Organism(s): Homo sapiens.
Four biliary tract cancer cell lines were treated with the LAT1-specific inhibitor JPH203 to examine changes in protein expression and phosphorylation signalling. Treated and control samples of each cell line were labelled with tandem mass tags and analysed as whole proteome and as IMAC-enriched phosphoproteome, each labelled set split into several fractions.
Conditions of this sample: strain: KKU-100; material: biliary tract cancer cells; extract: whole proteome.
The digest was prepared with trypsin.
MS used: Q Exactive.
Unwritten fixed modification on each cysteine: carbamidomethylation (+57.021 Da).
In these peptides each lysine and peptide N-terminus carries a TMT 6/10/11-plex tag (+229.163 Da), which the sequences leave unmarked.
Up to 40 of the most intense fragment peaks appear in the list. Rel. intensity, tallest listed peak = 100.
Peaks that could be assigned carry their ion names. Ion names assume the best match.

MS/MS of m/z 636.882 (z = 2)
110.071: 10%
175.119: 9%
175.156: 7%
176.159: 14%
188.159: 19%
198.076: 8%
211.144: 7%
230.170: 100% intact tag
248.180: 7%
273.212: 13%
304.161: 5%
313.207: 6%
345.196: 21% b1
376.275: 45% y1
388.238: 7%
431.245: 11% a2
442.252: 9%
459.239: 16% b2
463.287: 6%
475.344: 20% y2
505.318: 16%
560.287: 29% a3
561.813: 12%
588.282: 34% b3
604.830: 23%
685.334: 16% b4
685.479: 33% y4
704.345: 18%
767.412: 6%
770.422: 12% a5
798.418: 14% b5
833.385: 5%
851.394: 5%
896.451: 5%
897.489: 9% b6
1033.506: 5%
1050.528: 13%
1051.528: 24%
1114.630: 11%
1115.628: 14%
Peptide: DNEPIVK
Est. probability: 0.99
Formula: C51[13C]8H99N11[15N]2O17
Calculated monoisotopic mass: 1271.7491 Da
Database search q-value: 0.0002
Order not fixed by the main ion series: none